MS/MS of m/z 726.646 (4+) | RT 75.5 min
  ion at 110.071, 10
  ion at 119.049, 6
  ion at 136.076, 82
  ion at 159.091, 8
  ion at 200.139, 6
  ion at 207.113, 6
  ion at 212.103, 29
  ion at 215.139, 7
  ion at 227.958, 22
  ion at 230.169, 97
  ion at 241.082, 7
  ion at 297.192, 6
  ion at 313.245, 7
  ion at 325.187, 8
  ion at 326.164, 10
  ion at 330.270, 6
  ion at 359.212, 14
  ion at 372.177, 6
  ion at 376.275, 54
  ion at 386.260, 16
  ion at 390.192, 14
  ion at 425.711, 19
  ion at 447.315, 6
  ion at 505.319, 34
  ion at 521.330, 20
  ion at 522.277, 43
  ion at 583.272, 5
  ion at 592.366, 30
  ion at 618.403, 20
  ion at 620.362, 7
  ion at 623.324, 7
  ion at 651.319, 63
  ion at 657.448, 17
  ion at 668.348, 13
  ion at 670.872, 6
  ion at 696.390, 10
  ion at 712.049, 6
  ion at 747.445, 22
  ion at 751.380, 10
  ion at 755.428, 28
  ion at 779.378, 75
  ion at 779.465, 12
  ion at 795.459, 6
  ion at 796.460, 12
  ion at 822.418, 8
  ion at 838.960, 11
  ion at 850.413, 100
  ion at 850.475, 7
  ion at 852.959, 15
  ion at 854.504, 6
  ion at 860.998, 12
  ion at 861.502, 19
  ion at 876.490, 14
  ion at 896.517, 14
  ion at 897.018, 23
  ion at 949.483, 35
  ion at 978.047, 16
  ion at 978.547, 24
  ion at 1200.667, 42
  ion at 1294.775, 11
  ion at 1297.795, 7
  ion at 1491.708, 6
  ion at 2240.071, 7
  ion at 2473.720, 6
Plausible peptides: {"[+229.1629]-EYEQAVYAYK[+229.1629]PNIEELEK[+229.1629]": "99%"}
Backbone bonds with an ion: 15 of 17
Protein: Alpha-actinin, sarcomeric (Actn, P18091)
Protein positions: 705-722
Measured neutral mass: 2902.555 Da
Order not shown by the fragments: P11-I13
Peaks accounted for: 136.076 [immonium Y], 212.103 [internal PN], 230.169 [whole tag], 325.187 [internal PNI], 359.212 [b1], 372.177 [internal IEE], 376.275 [y1], 505.319 [y2], 521.330 [internal YK[+229.1629]], 522.277 [b2], 583.272 [internal PNIEE], 592.366 [internal AYK[+229.1629]], 618.403 [y3], 623.324 [a3], 651.319 [b3], 747.445 [y4], 751.380 [a4], 755.428 [internal YAYK[+229.1629]], 779.378 [b4], 779.465 [y9(2+)], 822.418 [a5], 850.413 [b5], 860.998 [y10(2+)], 861.502 [y10(2+) isotope], 876.490 [y5], 896.517 [y11(2+)], 897.018 [y11(2+) isotope], 949.483 [b6], 978.047 [y12(2+)], 978.547 [y12(2+) isotope], 1200.667 [y8]

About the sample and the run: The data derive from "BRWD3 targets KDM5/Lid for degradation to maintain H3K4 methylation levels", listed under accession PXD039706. Source organism: Drosophila melanogaster. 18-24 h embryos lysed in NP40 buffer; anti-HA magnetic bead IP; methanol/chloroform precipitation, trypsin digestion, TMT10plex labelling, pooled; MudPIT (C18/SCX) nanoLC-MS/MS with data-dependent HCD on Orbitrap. Recorded for this sample: material: embryos; time: 18-24 h after egg laying; extract: anti-HA immunoprecipitation; mixed conditions: BRWD3-HA IP and Oregon-R control IP, 3 replicates each. Digestion enzyme: trypsin. For these measurements the instrument was Orbitrap Fusion and fragmentation was done by HCD.